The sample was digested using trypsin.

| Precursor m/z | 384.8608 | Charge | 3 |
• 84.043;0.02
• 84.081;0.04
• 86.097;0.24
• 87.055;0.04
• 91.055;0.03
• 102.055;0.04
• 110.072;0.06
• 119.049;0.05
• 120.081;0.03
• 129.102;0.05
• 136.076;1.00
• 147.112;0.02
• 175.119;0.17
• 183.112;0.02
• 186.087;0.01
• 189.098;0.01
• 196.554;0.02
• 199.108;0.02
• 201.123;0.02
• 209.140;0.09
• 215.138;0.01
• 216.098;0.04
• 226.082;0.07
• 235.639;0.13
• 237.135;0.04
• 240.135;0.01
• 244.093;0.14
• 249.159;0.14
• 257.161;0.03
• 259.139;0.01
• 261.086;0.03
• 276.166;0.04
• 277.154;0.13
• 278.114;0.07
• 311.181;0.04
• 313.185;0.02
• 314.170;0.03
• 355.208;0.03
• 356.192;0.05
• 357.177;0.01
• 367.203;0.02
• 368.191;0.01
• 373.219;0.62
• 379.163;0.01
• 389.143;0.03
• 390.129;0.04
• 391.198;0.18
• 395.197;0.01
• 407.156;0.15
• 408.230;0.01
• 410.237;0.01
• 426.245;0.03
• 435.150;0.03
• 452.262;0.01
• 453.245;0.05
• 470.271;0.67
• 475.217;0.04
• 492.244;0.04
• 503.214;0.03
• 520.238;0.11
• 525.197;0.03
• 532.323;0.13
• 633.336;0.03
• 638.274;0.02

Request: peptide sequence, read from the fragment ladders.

The precursor ion at m/z 384.8608 carries charge 3+, so its neutral mass is 1151.561 Da.

Reading from the C-terminal end, the y series starts at water plus a proton (19.018):
y1 175.119: +156.101 = R
y2 276.166: +101.047 = T
y3 373.219: +97.053 = P
y4 470.271: +97.052 = P
y5 633.336: +163.065 = Y
Subtract the last y ion from the whole peptide (MH+): 519.23 = a gap of unknown composition

From a start of one proton (1.007), the b ions read from the N-terminal end:
b2 277.154: +276.147 = a gap that could be L/I + Y
b3 391.198: +114.044 = N
b4 520.238: +129.040 = E

These singly charged ions give only part of the sequence: <276.147>NEYPPTR.

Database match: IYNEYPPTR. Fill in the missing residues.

276.147 = IY (calculated 276.147)
Total: 1151.561 Da calculated, 1151.561 Da from the precursor.

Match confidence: 99%
Annotation: imm Y (136.076), y4 (470.271), y3 (373.219), imm L/I (86.097), b3 (391.198), y1 (175.119), int(YNE) (407.156), a2 (249.159), int(NE) (244.093), y4^2 (235.639), b2 (277.154), b4 (520.238), int(NE-H2O) (226.082), int(YN) (278.114), y3-NH3 (356.192), y4-NH3 (453.245), imm E (102.055), int(NE-CO) (216.098), a4 (492.244), y2 (276.166), imm N (87.055), int(YNE-H2O) (389.143), y3-H2O (355.208), b4-NH3 (503.214), y5 (633.336), int(PT) (199.108), y4-H2O (452.262)